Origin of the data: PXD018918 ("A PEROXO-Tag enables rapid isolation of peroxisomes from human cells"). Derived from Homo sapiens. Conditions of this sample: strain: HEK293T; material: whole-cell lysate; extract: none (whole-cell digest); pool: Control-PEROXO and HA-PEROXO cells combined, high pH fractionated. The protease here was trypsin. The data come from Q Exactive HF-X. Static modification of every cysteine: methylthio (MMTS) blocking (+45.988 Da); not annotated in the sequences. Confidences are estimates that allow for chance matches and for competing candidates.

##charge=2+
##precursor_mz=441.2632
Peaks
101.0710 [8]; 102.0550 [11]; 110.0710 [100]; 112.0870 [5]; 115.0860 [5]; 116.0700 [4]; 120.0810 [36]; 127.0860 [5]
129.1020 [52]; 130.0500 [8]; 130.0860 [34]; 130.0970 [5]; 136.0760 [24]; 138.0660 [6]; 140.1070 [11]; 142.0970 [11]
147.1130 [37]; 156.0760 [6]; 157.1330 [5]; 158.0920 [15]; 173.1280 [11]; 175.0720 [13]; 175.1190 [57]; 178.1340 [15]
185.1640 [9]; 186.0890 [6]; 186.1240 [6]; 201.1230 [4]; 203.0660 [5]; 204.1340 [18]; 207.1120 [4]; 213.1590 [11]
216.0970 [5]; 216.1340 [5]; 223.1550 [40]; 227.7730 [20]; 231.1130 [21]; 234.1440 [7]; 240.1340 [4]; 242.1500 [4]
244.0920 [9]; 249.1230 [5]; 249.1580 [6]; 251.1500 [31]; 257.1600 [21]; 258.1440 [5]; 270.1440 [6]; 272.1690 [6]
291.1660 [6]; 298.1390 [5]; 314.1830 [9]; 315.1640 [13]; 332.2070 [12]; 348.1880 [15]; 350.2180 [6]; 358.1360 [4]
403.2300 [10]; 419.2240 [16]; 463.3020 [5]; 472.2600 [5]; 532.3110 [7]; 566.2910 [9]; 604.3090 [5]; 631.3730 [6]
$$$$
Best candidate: HLVLAGGSK (confident)
Mods: none; Monoisotopic mass: 880.5131 Da; Intensity explained: 45%; Protein: Transcription elongation factor SPT5 (SUPT5H, O00267); Location: 642-650; Organism: Homo sapiens; Observed mass: 880.512 Da; Order not fixed by the main ion series: H1-L2
What each peak is: 147.1130 = y1 +K; 234.1440 = y2 +S; 291.1660 = y3 +G; 348.1880 = y4 +G; 419.2240 = y5 +A; 532.3110 = y6 +L; 631.3730 = y7 +V; 251.1500 = b2 +HL; 350.2180 = b3 +V; 463.3020 = b4 +L; 129.1020 = y1-H2O; 130.0860 = y1-NH3; 216.1340 = y2-H2O; 258.1440 = y6-NH3^2; 332.2070 = b3-H2O; 223.1550 = a2; 186.0890 = int(AGG); 242.1500 = int(LAG); 110.0710 = H immonium